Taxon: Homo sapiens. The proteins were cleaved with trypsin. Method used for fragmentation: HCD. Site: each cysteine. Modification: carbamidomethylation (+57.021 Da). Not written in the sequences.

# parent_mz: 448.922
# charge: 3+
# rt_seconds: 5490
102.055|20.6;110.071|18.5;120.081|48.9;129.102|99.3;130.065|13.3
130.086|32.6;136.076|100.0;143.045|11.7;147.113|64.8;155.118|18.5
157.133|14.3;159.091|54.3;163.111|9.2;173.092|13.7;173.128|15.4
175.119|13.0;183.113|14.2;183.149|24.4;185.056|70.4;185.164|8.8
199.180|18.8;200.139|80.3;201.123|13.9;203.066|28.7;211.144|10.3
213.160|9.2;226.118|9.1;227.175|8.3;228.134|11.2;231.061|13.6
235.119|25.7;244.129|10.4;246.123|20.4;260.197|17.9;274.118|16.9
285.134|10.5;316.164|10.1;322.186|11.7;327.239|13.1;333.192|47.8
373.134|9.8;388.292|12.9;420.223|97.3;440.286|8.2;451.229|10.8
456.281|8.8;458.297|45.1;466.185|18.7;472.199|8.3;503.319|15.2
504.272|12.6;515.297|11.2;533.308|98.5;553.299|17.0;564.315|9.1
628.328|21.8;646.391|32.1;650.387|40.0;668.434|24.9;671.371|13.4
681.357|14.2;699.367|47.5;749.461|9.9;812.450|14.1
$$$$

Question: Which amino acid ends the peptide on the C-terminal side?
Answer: K, lysine.

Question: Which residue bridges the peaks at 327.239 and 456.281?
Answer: Peak-to-peak difference 129.042; matches glutamate (E), residue mass 129.043.

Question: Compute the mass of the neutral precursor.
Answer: The m/z less the proton mass (1.00728), all multiplied by 3, is 1343.744 Da.

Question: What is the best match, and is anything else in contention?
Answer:
  KVVEN[Deamidated]GALLSWK (confidence 0.99)

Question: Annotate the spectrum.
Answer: 102.055: imm(E), 129.102: y1-H2O+, 130.086: y1-NH3+, 147.113: y1+, 155.118: b3-H2O++, 159.091: imm(W), 211.144: b2-NH3+, 316.164: y2-NH3+, 327.239: b3+, 333.192: y2+, 373.134: internal-EN[Deamidated]GA, 420.223: y3+, 456.281: b4+, 515.297: y4-H2O+, 533.308: y4+, 553.299: b5-H2O+, 628.328: b6+, 646.391: y5+, 671.371: a7+, 681.357: b7-H2O+, 699.367: b7+, 812.450: b8+